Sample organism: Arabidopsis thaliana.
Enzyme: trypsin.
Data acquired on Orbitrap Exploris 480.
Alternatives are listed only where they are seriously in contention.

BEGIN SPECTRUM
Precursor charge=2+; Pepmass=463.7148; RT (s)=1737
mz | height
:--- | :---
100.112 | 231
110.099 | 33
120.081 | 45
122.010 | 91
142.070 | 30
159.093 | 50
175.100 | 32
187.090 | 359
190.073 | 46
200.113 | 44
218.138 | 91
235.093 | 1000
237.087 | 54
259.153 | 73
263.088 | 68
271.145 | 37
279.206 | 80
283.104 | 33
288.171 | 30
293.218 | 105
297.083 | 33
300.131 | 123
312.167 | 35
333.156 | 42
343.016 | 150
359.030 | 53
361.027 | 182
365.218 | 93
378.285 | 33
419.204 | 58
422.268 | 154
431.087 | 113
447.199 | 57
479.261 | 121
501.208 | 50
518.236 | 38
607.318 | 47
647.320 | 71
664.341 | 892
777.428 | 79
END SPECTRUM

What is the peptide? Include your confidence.
1) C[Methylthio]LGQNFAK [very high]

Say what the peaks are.
365.218 is y3, 479.261 is y4, 607.318 is y5, 664.341 is y6, 777.428 is y7, 263.088 is b2, 647.320 is y6-17, 122.010 is a1, 235.093 is a2, 300.131 is internal GQN, 333.156 is internal NFA, 447.199 is internal GQNF, 120.081 is immonium F

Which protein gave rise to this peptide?
Proline--tRNA ligase, cytoplasmic (At3g62120, Q9M1R2), residues 276 to 283 (not unique: other genes encoding it, 3).

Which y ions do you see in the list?
y3, y4, y5, y6 and y7.

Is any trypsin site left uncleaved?
Missed sites: 0.